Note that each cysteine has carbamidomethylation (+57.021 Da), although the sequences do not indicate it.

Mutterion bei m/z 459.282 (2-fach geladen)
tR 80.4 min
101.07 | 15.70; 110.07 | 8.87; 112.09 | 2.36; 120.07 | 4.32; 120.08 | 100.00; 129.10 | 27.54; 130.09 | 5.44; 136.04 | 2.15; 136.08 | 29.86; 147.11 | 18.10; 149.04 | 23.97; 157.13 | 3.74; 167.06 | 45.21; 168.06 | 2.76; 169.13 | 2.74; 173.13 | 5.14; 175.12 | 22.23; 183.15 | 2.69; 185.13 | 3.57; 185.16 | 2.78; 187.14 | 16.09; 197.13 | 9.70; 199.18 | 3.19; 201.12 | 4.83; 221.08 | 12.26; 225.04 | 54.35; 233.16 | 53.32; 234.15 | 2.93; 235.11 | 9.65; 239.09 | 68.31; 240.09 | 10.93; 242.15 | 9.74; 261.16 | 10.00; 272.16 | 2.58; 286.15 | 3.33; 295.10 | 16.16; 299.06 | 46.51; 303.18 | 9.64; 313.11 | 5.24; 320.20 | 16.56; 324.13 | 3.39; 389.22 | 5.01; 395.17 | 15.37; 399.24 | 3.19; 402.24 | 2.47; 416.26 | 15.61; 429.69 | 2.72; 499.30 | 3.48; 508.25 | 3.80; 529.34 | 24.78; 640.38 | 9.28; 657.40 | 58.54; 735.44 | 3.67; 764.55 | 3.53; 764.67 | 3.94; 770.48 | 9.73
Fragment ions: 101.07 -> Imm-Q; 112.09 -> Imm-R-NH3; 120.08 -> Imm-F; 175.12 -> y(1); 233.16 -> a(2); 261.16 -> b(2); 286.15 -> y(2)-NH3; 303.18 -> y(2); 389.22 -> b(3); 399.24 -> y(3)-NH3; 416.26 -> y(3); 529.34 -> y(4); 640.38 -> y(5)-NH3; 657.40 -> y(5); 770.48 -> y(6)
ID: FLQILQR (99%)
Formula: C43H72N12O10 | Explained intensity: 40% | Bonds covered: 6 of 6

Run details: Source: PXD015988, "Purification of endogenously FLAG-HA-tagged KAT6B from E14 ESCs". The sample is from Mus musculus. Recorded for this sample: strain: E14 embryonic stem cells; material: nuclear extract; genotype: endogenous N-terminal FLAG-HA-tagged Kat6b; treatment: FLAG affinity purification, bait KAT6B; extract: anti-FLAG pull-down eluate, in-gel trypsin digest. Proteins were digested with trypsin. Fragment spectra were generated by HCD and measured on Orbitrap Fusion Lumos.